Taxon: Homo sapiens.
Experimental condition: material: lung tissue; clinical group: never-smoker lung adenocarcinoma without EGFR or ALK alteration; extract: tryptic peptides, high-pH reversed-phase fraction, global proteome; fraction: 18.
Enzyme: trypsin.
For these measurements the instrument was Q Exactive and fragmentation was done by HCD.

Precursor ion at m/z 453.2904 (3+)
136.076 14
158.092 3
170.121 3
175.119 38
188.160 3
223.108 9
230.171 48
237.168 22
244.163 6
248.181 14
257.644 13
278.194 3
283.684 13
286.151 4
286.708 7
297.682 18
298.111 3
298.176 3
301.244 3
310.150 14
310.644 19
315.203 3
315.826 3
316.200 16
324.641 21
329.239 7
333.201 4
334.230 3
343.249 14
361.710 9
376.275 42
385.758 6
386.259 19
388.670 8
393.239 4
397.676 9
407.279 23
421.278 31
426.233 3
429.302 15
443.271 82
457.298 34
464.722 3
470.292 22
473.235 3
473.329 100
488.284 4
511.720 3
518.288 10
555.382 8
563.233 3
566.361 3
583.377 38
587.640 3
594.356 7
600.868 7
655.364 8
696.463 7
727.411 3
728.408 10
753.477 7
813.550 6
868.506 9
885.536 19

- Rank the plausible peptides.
  (+229.16)-RTLLGDPK(+229.16)
Certainty: fairly confident, 95%

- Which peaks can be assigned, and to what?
  473.33 (y2), 443.27 (b6(2+)), 230.17 (cleaved tag), 376.28 (y1), 583.38 (b3-17), 470.29 (b2-17), 237.17 (y2(2+)), 885.54 (b6), 868.51 (b6-17), 696.46 (b4-17), 753.48 (b5-17), 385.76 (b5(2+)), 244.16 (b2(2+))

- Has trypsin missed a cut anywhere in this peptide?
  Missed sites: 1, after R1.

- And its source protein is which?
  Glutathione hydrolase 1 proenzyme (GGT1, P19440), residues 327 to 334 (other genes whose proteins hold it: 2).

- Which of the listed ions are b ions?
  b2, b5 and b6.

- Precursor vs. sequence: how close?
  -0.1 ppm, based on a calculated m/z of 453.2904.